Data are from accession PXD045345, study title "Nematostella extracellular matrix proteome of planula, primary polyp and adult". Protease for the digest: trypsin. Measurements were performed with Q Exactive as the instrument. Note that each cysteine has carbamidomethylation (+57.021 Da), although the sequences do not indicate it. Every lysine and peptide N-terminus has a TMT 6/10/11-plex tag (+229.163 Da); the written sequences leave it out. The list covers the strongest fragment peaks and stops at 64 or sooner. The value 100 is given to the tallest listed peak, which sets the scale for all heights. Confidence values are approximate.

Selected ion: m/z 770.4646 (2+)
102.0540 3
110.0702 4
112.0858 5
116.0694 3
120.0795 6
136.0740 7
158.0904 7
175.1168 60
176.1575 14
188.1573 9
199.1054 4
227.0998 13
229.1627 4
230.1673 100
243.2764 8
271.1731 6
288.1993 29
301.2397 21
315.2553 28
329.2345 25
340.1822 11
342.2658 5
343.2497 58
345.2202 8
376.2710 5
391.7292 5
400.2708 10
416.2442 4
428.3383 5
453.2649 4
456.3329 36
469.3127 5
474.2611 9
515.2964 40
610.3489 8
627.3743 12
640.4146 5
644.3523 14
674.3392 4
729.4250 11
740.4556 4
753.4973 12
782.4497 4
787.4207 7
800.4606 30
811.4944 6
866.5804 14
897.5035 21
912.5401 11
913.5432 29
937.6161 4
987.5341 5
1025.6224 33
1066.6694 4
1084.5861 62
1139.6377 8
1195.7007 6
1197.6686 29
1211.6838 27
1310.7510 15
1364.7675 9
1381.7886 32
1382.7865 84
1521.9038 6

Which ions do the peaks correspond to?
[(175.1168, "y1"), (288.1993, "y2"), (627.3743, "y5"), (740.4556, "y6"), (811.4944, "y7"), (912.5401, "y8"), (1025.6224, "y9"), (1211.6838, "y11"), (329.2345, "b1"), (400.2708, "b2"), (515.2964, "b3"), (729.4250, "b5"), (800.4606, "b6"), (913.5432, "b7"), (1139.6377, "b9"), (158.0904, "y1-NH3"), (271.1731, "y2-NH3"), (610.3489, "y5-NH3"), (782.4497, "b6-H2O"), (301.2397, "a1"), (340.1822, "LPE internal"), (453.2649, "LPEL internal"), (102.0540, "immonium E"), (112.0858, "immonium R-NH3"), (230.1673, "intact tag")]

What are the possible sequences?
VADLTALPELIR - secure, 99%

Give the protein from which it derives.
Large ribosomal subunit protein mL44 (NEMVEDRAFT_v1g245670, A7SJH8), residues 175 to 186.

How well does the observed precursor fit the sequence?
The mass error is -5.7 ppm, as the calculated m/z is 770.4690.

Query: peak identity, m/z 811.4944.
Identity of m/z 811.4944: y7 - the last 7 residues (ALPELIR), charge 1+.

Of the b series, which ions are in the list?
b1, b2, b3, b5, b6, b7 and b9.